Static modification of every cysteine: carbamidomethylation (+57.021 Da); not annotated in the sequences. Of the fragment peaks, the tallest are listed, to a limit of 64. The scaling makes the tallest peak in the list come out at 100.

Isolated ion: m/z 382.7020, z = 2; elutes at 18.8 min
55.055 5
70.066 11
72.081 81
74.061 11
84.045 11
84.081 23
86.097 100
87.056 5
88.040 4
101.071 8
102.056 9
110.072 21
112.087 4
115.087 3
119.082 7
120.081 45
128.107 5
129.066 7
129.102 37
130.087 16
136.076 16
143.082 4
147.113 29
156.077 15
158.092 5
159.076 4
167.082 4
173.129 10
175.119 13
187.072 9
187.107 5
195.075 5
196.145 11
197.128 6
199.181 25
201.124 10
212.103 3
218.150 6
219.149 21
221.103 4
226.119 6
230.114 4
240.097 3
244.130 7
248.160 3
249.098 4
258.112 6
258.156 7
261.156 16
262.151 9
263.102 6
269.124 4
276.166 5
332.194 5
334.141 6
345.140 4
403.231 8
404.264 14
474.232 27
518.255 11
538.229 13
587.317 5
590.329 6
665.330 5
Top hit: VFDAANK, 99%
Molecular formula: C34H53N9O11; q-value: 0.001; Neutral mass: 763.389 Da
Fragment annotation: {"immonium V": 72.081, "immonium F": 120.081, "y1-H2O": 129.102, "y1": 147.113, "immonium K-NH3": 84.081, "a2": 219.149, "y2": 261.156, "y1-NH3": 130.087, "y5": 518.255, "y4": 403.231, "y2-NH3": 244.130, "int. FDA": 334.141, "y6": 665.330, "immonium N": 87.056, "y3": 332.194, "immonium D": 88.040}

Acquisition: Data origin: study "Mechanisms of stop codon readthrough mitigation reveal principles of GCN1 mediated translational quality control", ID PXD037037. The study's record names Caenorhabditis elegans and Homo sapiens. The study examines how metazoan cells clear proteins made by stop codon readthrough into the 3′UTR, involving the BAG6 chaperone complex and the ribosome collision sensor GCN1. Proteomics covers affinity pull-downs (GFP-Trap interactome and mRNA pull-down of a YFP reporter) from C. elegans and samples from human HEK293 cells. Protease used: trypsin. Instrument used: Q Exactive HF. Fragmentation used: HCD.